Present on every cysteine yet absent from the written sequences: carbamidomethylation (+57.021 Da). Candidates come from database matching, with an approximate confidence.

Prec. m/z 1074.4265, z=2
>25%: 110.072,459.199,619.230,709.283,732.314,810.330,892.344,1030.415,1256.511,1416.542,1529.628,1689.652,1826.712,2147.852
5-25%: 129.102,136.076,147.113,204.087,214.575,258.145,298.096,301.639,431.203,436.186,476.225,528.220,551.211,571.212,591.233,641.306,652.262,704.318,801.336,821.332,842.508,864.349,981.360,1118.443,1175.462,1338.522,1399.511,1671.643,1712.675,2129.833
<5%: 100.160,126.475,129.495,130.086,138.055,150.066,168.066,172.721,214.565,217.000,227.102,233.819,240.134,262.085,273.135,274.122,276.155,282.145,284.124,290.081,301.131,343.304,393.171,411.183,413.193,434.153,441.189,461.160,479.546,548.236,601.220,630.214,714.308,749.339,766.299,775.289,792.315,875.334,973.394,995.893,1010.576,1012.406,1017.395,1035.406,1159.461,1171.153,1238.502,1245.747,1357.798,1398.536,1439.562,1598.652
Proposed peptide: GTYHCICPEGYTGTDCEK, 0.99
Mods: only the fixed ones
Calculated mass: 2146.8394 Da
Mass error: -0.5 ppm
Backbone bonds with an ion: 15 of 17
Protein match: Hepatocyte growth factor activator (hgfac.L, A0A974DXW0)
Protein positions: 129-146
Peak annotations: Imm-H = 110.07; y1-H2O = 129.10; y1-NH3 = 130.09; Imm-Y = 136.08; y1 = 147.11; internal PE = 227.10; y2-H2O = 258.15; internal CE-CO = 262.09; internal YH-CO = 273.14; internal CI = 274.12; y2 = 276.16; internal PEG = 284.12; internal CE = 290.08; internal HC = 298.10; internal YH = 301.13; internal HCI = 411.18; a4 = 431.20; internal CIC = 434.15; y3 = 436.19; b4-H2O = 441.19; b4 = 459.20; internal YHC = 461.16; internal PEGYT = 548.24; y4 = 551.21; internal HCIC = 571.21; a5 = 591.23; b5-H2O = 601.22; b5 = 619.23; y5 = 652.26; a6 = 704.32; y6 = 709.28; b6-H2O = 714.31; b6 = 732.31; y7-H2O = 792.32; y7 = 810.33; a7 = 864.35; b7 = 892.34; y8 = 973.39; y9-H2O = 1012.41; y9 = 1030.42; b9 = 1118.44; y10 = 1159.46; b10 = 1175.46; y11-H2O = 1238.50; y11 = 1256.51; b11 = 1338.52; y12-H2O = 1398.54; y12-NH3 = 1399.51; y12 = 1416.54; b12 = 1439.56; y13 = 1529.63; y14-H2O = 1671.64; y14 = 1689.65; b15 = 1712.68; y15 = 1826.71; precursor = 2147.85

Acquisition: Sample from Xenopus laevis. Experimental condition: material: calvaria bone (frontoparietal); time: stage NF60 (metamorphic tadpole). The proteins had been digested by trypsin. Acquisition instrument: Q Exactive HF-X. Multiply charged fragments may be listed at their singly charged m/z, since the data were charge-deconvoluted.